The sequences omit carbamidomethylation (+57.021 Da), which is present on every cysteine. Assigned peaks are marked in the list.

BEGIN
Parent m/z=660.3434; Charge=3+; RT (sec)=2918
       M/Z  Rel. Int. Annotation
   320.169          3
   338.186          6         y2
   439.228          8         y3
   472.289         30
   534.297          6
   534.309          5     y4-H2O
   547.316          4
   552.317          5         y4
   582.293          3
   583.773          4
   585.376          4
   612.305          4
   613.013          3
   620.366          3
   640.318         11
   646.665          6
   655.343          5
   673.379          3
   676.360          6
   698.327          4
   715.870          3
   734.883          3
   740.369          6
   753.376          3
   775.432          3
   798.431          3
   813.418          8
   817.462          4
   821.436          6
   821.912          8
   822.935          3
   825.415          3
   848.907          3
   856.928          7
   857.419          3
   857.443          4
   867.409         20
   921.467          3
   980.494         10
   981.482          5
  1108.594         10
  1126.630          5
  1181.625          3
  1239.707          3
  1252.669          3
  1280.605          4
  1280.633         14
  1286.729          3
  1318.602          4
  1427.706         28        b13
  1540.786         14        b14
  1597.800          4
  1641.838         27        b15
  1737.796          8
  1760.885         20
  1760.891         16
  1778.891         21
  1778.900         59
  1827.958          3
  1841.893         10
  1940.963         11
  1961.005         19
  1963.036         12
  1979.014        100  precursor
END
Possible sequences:
* TPDHMALVYGDVKLTYR | low

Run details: organism=Chryseobacterium nematophagum. Sample details: material: culture supernatant (secreted proteins); time: overnight culture; extract: TCA precipitation. Peptides were generated by digestion with trypsin. Source instrument: timsTOF HT.